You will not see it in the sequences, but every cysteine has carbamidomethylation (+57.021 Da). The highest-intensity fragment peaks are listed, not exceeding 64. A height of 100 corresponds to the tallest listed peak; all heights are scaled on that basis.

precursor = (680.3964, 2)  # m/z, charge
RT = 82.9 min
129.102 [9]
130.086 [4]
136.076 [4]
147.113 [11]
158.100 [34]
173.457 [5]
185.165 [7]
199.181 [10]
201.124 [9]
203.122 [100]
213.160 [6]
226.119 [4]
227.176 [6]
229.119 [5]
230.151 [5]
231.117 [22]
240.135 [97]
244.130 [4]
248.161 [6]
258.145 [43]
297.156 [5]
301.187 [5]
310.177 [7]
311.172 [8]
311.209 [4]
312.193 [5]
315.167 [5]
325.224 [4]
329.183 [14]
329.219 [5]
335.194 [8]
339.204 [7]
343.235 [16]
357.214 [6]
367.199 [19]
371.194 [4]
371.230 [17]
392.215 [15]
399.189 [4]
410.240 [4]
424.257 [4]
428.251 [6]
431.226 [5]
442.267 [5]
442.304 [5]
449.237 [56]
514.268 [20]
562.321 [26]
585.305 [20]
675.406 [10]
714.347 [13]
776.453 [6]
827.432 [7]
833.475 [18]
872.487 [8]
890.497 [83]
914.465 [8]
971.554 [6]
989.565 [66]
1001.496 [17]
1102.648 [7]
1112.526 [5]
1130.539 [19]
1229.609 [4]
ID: GSLIVGGTLIGGSTK
Confidence in the match: 99%
Other candidates: -
PTMs: none; Molecular formula: C59H106N16O20; Precursor error: +1.0 ppm; Explained intensity: 59%; Bonds covered: 12 of 14; Organism: Fusobacterium nucleatum; Observed mass: 1358.778 Da; Residues the ladder does not order: G1-L3
Matched peaks: 147.113 y1 +K; 248.161 y2 +T; 335.194 y3 +S; 392.215 y4 +G; 449.237 y5 +G; 562.321 y6 +I; 675.406 y7 +L; 776.453 y8 +T; 833.475 y9 +G; 890.497 y10 +G; 989.565 y11 +V; 1102.648 y12 +I; 258.145 b3 +GSL; 371.230 b4 +I; 129.102 y1-H2O; 130.086 y1-NH3; 431.226 y5-H2O; 872.487 y10-H2O; 971.554 y11-H2O; 240.135 b3-H2O; 230.151 a3; 343.235 a4; 185.165 int IV-CO; 199.181 int LI-CO; 201.124 int SL; 213.160 int IV; 227.176 int LI; 315.167 int VGGT; 329.183 int GGTL
Likely co-fragmented peptide: MVESSLEAFGYK, 2+, precursor 680.83. Ions: 231.117 b2; 310.177 y2; 367.199 y3; 514.268 y4; 585.305 y5; 714.347 y6; 827.432 y7; 914.465 y8; 1001.496 y9; 1130.539 y10; 1229.609 y11

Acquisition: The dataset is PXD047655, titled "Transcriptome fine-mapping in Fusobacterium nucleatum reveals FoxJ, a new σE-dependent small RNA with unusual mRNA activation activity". The sample was taken from Fusobacterium nucleatum subsp. nucleatum ATCC 23726. Sample conditions: strain: ATCC 23726; material: cells; genome: NZ_CP028109.1. Digestion protease: trypsin. Instrument: Orbitrap Fusion (fragmentation by HCD).